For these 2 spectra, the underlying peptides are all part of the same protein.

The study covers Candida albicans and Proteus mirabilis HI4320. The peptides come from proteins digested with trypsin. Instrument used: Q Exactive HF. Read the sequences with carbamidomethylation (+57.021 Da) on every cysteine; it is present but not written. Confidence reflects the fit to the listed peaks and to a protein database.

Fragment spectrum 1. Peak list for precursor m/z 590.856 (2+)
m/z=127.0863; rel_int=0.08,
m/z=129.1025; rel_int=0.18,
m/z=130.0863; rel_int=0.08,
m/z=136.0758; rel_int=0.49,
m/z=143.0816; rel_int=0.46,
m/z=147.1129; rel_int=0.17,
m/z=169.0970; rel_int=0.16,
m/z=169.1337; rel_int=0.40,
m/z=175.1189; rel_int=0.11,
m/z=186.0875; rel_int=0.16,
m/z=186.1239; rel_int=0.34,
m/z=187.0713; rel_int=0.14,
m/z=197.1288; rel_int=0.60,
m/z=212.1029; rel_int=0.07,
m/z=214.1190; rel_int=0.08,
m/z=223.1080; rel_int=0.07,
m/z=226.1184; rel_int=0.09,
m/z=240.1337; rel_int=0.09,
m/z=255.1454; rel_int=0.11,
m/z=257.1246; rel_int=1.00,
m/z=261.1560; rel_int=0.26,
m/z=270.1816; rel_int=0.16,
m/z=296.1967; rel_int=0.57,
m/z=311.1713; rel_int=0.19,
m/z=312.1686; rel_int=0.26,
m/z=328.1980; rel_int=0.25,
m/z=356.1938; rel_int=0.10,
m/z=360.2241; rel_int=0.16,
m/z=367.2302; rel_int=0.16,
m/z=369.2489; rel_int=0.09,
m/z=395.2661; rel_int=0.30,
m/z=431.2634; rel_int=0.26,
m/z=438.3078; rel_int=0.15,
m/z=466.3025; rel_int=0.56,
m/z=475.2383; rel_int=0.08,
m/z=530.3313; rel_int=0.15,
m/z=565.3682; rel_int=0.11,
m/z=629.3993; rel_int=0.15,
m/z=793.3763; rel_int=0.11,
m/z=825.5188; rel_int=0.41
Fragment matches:
m/z 147.11: y1+
m/z 261.16: y2+
m/z 360.22: y3+
m/z 431.26: y4+
m/z 530.33: y5+
m/z 629.40: y6+
m/z 825.52: y8+
m/z 143.08: b2+
m/z 257.12: b3+
m/z 356.19: b4+
m/z 129.10: y1-H2O+
m/z 130.09: y1-NH3+
m/z 328.20: a4+
m/z 270.18: int. VVA
m/z 296.20: int. VPV
m/z 311.17: int. NVP
m/z 369.25: int. VVVA
m/z 395.27: int. VPVV
m/z 466.30: int. PVVVA
m/z 565.37: int. PVVVAV
Proposed peptide: AANVPVVVAVNK (firm)

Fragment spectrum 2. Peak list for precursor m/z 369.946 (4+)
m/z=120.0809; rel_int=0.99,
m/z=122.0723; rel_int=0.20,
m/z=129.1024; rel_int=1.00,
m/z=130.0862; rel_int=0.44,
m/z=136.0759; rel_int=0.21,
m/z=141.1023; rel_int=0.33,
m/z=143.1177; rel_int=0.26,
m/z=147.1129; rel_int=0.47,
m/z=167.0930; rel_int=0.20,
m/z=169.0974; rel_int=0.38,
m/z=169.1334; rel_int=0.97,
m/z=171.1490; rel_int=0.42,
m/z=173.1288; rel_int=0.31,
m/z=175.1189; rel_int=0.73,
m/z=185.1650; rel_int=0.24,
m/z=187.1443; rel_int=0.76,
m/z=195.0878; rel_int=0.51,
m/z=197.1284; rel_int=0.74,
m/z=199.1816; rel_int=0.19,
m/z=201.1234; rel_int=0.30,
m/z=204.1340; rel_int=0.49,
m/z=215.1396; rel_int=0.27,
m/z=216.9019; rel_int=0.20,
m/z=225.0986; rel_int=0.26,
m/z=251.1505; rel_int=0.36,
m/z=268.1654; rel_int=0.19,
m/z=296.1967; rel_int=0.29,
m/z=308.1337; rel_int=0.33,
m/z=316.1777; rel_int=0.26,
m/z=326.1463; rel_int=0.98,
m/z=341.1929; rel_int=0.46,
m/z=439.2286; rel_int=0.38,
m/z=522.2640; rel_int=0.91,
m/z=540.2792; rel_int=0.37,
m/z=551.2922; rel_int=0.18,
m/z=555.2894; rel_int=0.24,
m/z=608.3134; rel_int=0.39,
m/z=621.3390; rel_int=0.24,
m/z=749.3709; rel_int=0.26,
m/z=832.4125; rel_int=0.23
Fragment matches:
m/z 147.11: y1+
m/z 204.13: y2+
m/z 341.19: y3+
m/z 555.29: y5+
m/z 749.37: y7+
m/z 169.10: b2+
m/z 268.17: b3+
m/z 129.10: y1-H2O+
m/z 130.09: y1-NH3+
m/z 141.10: a2+
Proposed peptide: APVVTIM[Oxidation]GHVDHGK (firm)

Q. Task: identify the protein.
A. Translation initiation factor IF-2 (infB, B4F2B9, Proteus mirabilis).

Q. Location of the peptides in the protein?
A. APVVTIMGHVDHGK (417-430), AANVPVVVAVNK (514-525).

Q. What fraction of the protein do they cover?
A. Sequence coverage: 26/916 residues, 3%.